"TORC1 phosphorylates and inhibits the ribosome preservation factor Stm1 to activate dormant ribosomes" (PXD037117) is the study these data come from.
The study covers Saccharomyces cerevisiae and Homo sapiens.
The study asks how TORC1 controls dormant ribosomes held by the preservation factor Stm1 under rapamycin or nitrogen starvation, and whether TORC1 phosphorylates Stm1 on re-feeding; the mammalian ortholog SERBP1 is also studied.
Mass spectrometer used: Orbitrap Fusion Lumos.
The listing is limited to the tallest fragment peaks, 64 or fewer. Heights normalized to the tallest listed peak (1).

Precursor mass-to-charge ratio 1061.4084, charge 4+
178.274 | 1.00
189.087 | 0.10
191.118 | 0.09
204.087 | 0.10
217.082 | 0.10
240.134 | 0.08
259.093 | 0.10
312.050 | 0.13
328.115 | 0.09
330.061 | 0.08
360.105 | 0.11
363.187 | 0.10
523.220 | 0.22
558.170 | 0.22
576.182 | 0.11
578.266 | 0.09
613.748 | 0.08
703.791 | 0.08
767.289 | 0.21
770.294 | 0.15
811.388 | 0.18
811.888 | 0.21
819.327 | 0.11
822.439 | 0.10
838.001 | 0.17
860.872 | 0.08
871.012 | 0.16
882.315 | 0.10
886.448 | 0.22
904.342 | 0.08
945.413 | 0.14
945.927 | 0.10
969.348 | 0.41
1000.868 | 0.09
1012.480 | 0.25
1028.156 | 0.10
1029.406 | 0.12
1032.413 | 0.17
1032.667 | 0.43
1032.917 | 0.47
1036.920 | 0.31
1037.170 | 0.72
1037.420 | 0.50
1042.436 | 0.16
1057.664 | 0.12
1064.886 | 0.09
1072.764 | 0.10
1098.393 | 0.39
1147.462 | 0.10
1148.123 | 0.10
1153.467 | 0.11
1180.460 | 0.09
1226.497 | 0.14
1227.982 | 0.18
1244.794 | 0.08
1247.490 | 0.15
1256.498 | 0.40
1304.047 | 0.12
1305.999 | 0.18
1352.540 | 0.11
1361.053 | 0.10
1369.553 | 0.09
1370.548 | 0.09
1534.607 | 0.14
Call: ESEDDLNKESEEEVGPTKESEEDDS(ph)EKESDEDC(cam)SEK
Reliability: 80%
Competing matches: ESEDDLNKESEEEVGPTKES(ph)EEDDSEKESDEDC(cam)SEK - 15%
The site of the modification is ambiguous.
Fragment assignments for the leading candidate: {"363.19": "y3", "523.22": "y4", "767.29": "y6", "882.32": "y7", "969.35": "y8", "1098.39": "y9", "1226.50": "y10", "613.75": "y10^2+", "217.08": "b2", "576.18": "b5", "1534.61": "b13", "1361.05": "b24^2+", "770.29": "y13-H3PO4^2+", "1064.89": "y18-H3PO4^2+", "1227.98": "y21-H3PO4^2+", "1256.50": "y22-H3PO4^2+", "1370.55": "y24-H3PO4^2+", "328.12": "b3-H2O", "558.17": "b5-H2O", "1042.44": "b9-H2O", "1352.54": "b24-NH3^2+", "189.09": "a2", "1036.92": "p-H3PO4^4+", "360.11": "EDD internal", "1037.17": "p-H3PO4^4+ M+1", "1037.42": "p-H3PO4^4+ M+2"}